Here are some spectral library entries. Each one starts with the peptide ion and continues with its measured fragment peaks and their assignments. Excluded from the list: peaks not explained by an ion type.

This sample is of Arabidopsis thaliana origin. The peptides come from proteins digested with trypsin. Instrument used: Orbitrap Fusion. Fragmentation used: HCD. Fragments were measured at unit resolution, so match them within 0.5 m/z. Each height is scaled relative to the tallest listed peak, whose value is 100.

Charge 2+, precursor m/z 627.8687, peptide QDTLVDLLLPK
216.08|7 = a_2
226.07|24 = b_2-H2O
244.14|100 = y_2
440.21|12 = b_4-H2O
441.24|32 = b_4-NH3
470.33|9 = y_4
539.25|6 = b_5-H2O
583.37|14 = y_5
584.26|6 = y_5 isotope
618.76|28 = precursor-H2O++
654.23|14 = b_6-H2O
655.22|18 = b_6-NH3
698.41|47 = y_6
699.40|16 = y_6 isotope
767.35|15 = b_7-H2O
797.47|33 = y_7
798.46|21 = y_7 isotope
910.55|17 = y_8
993.50|18 = b_9-H2O
1011.57|17 = y_9 or b_9
1126.66|12 = y_10
Confidence in the match: 99%

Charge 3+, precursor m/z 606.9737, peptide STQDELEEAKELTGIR
299.10|4 = b_3-H2O
345.20|8 = y_3
446.27|9 = y_4
499.97|9 = y_9-H2O++
538.55|30 = y_14-H2O+++
559.40|10 = y_5
573.21|15 = y_10++
601.18|12 = precursor-H2O+++
629.84|14 = y_11++
688.43|22 = y_6
689.38|7 = y_6 isotope
694.28|8 = y_12++
752.24|100 = y_13++
806.85|9 = y_14-H2O++
815.93|23 = y_14++
816.51|36 = y_7
817.42|12 = y_7 isotope
887.49|16 = y_8
888.45|5 = y_8 isotope
1003.52|4 = b_9
1016.53|11 = y_9
1017.41|6 = y_9 isotope
1145.61|9 = y_10
1146.81|6 = y_10 isotope
1387.70|3 = y_12
Confidence in the match: 99%

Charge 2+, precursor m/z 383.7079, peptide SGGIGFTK
202.04|23 = b_3
230.16|24 = y_2-H2O
248.18|80 = y_2
287.19|12 = a_4
315.25|5 = b_4
354.16|3 = b_5-H2O
395.25|21 = y_3
396.28|4 = y_3 isotope
434.25|11 = y_4-H2O
452.31|100 = y_4
453.33|26 = y_4 isotope
547.35|8 = y_5-H2O
565.37|19 = y_5
566.36|8 = y_5 isotope
604.34|12 = y_6-H2O
622.36|47 = y_6
623.38|20 = y_6 isotope
661.35|5 = y_7-H2O
679.45|48 = y_7
680.45|20 = y_7 isotope
Confidence in the match: 99%

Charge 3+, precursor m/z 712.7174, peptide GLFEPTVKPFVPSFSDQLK
260.24|13 = y_2
318.19|33 = b_3
371.25|9 = y_3-NH3
388.32|11 = y_3
447.18|17 = b_4
461.22|57 = y_8++
590.29|14 = y_5
696.76|21 = y_12++
737.42|18 = y_6
824.47|41 = y_7
825.35|14 = y_7 isotope
921.44|100 = y_8
922.40|61 = y_8 isotope
983.39|11 = y_17++
1020.47|14 = y_9
1116.62|11 = b_10
1215.66|11 = b_11
1264.60|73 = y_11
Confidence in the match: 99%

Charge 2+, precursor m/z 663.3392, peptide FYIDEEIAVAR
229.09|6 = y_2-NH3
246.15|10 = y_2
283.18|100 = a_2
311.15|43 = b_2
345.28|6 = y_3
416.24|16 = y_4
417.16|5 = y_4 isotope
424.26|4 = b_3
529.32|21 = y_5
530.34|8 = y_5 isotope
658.43|20 = y_6
659.32|11 = y_6 isotope
787.42|34 = y_7
788.36|20 = y_7 isotope
902.47|80 = y_8
903.45|55 = y_8 isotope
1015.55|83 = y_9
1016.52|60 = y_9 isotope
1178.58|8 = y_10
Confidence in the match: 99%